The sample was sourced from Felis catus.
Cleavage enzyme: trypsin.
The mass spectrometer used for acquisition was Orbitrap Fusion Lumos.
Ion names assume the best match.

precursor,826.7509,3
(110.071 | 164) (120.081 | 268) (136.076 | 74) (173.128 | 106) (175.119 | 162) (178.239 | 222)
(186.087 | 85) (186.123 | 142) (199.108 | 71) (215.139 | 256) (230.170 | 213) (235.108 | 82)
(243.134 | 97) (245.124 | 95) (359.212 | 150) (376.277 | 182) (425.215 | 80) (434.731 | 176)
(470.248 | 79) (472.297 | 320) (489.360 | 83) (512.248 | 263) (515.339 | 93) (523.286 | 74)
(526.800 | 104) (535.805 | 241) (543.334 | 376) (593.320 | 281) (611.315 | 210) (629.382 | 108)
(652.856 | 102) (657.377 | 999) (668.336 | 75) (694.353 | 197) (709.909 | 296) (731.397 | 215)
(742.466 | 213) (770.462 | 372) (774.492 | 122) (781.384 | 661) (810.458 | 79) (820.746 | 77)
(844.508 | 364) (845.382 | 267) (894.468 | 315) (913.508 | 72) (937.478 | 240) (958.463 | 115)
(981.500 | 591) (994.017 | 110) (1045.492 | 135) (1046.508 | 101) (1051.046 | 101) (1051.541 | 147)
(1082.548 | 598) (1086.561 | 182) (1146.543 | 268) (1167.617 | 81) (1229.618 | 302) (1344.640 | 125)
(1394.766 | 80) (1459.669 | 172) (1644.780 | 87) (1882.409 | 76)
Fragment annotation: 120.081 immonium F; 136.076 immonium Y; 175.119 y(1); 215.139 a(2); 230.170 intact tag; 243.134 b(2); 245.124 y(2)-NH3; 425.215 y(3); 512.248 y(4); 523.286 b(5)-H2O; 526.800 b(8)-H2O++; 535.805 b(8)++; 593.320 b(9)++; 611.315 y(5); 694.353 y(6)-CH4SO; 781.384 y(7)-CH4SO; 820.746 precursor-H2O+++; 845.382 y(7); 894.468 y(8)-CH4SO; 958.463 y(8); 981.500 y(9)-CH4SO; 1045.492 y(9); 1082.548 y(10)-CH4SO; 1146.543 y(10); 1167.617 b(9)-H2O; 1229.618 y(11)-CH4SO; 1344.640 y(12)-CH4SO; 1459.669 y(13)-CH4SO
Candidate: ELANLGK[TMT6plex]DDFTSLSM[Oxidation]VSYSR
Chance of being right: 0.99
Calculated monoisotopic mass: 2477.2311 Da
Precursor mass error: -0.1 ppm
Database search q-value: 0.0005
Taxon: Felis catus
Residues the ladder does not order: E1-L2, A3-D8, S14-M15, Y18-S19